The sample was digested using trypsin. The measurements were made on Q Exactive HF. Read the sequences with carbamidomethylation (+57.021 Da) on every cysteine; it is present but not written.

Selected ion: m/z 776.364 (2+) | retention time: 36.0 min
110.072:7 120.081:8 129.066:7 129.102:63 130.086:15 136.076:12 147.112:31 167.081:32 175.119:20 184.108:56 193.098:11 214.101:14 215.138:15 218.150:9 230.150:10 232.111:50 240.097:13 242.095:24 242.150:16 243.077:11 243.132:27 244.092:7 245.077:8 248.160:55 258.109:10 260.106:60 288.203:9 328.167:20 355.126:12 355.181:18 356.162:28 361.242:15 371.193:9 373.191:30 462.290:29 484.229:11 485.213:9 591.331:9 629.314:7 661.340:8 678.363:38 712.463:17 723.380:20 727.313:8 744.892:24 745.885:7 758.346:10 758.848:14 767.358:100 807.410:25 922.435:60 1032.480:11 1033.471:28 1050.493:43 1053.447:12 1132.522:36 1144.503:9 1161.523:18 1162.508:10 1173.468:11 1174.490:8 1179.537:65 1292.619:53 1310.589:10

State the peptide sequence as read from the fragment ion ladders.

In neutral form, the 2+ precursor at m/z 776.364 has a mass of 1550.713 Da.

y series from the C-terminal end, starting value H2O + H+ (19.018):
y1 147.112: +128.094 = K
y2 248.160: +101.048 = T
y3 361.242: +113.082 = L/I
y4 462.290: +101.048 = T
y5 591.331: +129.041 = E
y6 678.363: +87.032 = S
y7 807.410: +129.047 = E
y8 922.435: +115.025 = D
y9 1050.493: +128.058 = Q
y10 1179.537: +129.044 = E
y11 1292.619: +113.082 = L/I
Last y ion to MH+: 259.10 = possibly C(+57.02) + V, or M + Q

b-ion series, N-terminus onward, starting at 1.007 (a proton):
b2 260.106: +259.099 = possibly C(+57.02) + V, or M + Q
b3 373.191: +113.085 = L/I

Sequence with mass gaps: <gap 259.099>LEQDESETLTK. Each L may be isoleucine.

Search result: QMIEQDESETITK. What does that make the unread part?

QM accounts for the 259.099 gap (calc. 259.099).
Total: 1550.713 Da calculated, 1550.713 Da from the precursor.

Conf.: 99%
Peak identities: 129.102 -> y1-H2O, 130.086 -> y1-NH3, 147.112 -> y1, 215.138 -> TI internal, 230.150 -> y2-H2O, 232.111 -> a2, 240.097 -> EQ-H2O internal, 242.095 -> b2-H2O, 243.077 -> b2-NH3, 243.132 -> IE internal, 244.092 -> QD internal, 245.077 -> DE internal, 248.160 -> y2, 258.109 -> EQ internal, 260.106 -> b2, 355.181 -> b3-H2O, 356.162 -> b3-NH3, 361.242 -> y3, 371.193 -> IEQ internal, 373.191 -> b3, 462.290 -> y4, 591.331 -> y5, 661.340 -> y6-NH3, 678.363 -> y6, 727.313 -> b6-H2O, 767.358 -> p-H2O^2, 807.410 -> y7, 922.435 -> y8, 1032.480 -> y9-H2O, 1033.471 -> y9-NH3, 1050.493 -> y9, 1161.523 -> y10-H2O, 1162.508 -> y10-NH3, 1173.468 -> b10-H2O, 1179.537 -> y10, 1292.619 -> y11